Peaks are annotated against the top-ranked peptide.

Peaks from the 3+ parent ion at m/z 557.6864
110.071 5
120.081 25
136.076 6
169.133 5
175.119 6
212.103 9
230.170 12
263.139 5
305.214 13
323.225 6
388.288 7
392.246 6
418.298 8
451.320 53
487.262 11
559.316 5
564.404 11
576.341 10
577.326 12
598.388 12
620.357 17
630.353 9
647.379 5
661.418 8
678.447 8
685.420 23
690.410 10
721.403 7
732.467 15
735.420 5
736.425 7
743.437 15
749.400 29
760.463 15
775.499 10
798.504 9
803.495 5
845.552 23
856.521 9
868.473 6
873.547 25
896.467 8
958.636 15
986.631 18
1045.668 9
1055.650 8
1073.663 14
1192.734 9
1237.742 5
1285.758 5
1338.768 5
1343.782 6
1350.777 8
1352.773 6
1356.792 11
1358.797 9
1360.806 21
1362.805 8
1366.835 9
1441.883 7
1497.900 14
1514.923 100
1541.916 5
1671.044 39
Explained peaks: 451.320 y1, 598.388 y2, 685.420 y3, 798.504 y4, 576.341 b2, 647.379 b3, 760.463 b4, 873.547 b5, 986.631 b6, 1073.663 b7, 1192.734 y8-H2O, 559.316 b2-NH3, 630.353 b3-NH3, 743.437 b4-NH3, 856.521 b5-NH3, 1055.650 b7-H2O, 732.467 a4, 845.552 a5, 958.636 a6, 1045.668 a7, 1671.044 precursor, 120.081 imm. F, 305.214 tag ion
What it could be:
* [TMTpro]-RDALLLSFK[TMTpro]: 0.99
Formula: C65[13C]14H133N15[15N]4O19; Mass error: -0.2 ppm; Share of listed intensity explained: 46%; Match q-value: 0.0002; Source protein: Cleavage and polyadenylation specificity factor subunit 1 (Cpsf1, Q9EPU4); Location: 91-99; Species: Mus musculus; Measured neutral mass: 1670.037 Da

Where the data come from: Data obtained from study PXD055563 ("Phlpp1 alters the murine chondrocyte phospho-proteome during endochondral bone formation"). The specimen is from Mus musculus. The sample: material: chondrocytes; extract: total protein (unenriched); fraction: 07. Proteolysis: trypsin. Acquisition instrument: Orbitrap Fusion Lumos.